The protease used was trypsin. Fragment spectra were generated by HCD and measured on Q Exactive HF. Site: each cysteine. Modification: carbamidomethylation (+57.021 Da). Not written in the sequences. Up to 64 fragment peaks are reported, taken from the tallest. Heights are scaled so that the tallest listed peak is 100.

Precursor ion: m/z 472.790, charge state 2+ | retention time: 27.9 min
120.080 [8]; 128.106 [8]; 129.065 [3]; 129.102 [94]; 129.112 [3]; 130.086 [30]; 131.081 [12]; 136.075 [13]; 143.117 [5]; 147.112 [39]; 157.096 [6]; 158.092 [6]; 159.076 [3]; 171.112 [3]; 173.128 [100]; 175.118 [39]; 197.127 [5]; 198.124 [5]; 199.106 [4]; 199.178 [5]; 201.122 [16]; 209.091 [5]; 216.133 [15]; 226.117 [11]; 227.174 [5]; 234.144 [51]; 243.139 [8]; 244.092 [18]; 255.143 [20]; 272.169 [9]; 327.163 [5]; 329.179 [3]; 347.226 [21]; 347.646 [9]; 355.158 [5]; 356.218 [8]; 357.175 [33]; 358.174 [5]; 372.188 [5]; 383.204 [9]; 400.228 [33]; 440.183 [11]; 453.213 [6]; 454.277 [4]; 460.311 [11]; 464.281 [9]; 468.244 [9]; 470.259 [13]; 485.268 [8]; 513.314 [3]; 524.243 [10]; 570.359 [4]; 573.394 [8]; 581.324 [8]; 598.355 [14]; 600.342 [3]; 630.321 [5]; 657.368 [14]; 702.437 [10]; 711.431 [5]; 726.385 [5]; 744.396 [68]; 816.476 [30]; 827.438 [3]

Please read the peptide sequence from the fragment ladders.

The precursor ion at m/z 472.790 carries charge 2+, so its neutral mass is 943.565 Da.

For the y series, read from the C-terminus and start from water plus a proton (19.018):
y1 147.112: +128.094 = K
y2 234.144: +87.032 = S
y3 347.226: +113.082 = L/I
y4 460.311: +113.085 = L/I
y5 573.394: +113.083 = L/I
y6 702.437: +129.043 = E
y7 816.476: +114.039 = N
How far from the last y ion to MH+? 128.10 = K

b series, read from the N-terminus, beginning at a proton (1.007):
b? 372.188: +371.181 = a gap of unknown composition
b? 485.268: +113.080 = L/I
b? 598.355: +113.087 = L/I
b? 711.431: +113.076 = L/I
MH+ less water exceeds the last b ion by 215.13, corresponding to a gap that may be K + S (this step gives no order)

The matched peptide is KNELLLSK, calculated mass 943.570 Da. The mass differences alone cannot distinguish L from I.

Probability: 0.99
Matched peaks: y1-H2O = 129.102, y1-NH3 = 130.086, y1 = 147.112, y2-H2O = 216.133, b2-NH3 = 226.117, y2 = 234.144, b4^2 = 243.139, y3 = 347.226, b3-NH3 = 355.158, b6^2 = 356.218, int. NEL = 357.175, b3 = 372.188, y7-NH3^2 = 400.228, y4 = 460.311, prec-NH3^2 = 464.281, b4-NH3 = 468.244, int. NELL = 470.259, b4 = 485.268, a5 = 570.359, y5 = 573.394, b5-NH3 = 581.324, b5 = 598.355, y6 = 702.437, b6 = 711.431, y7 = 816.476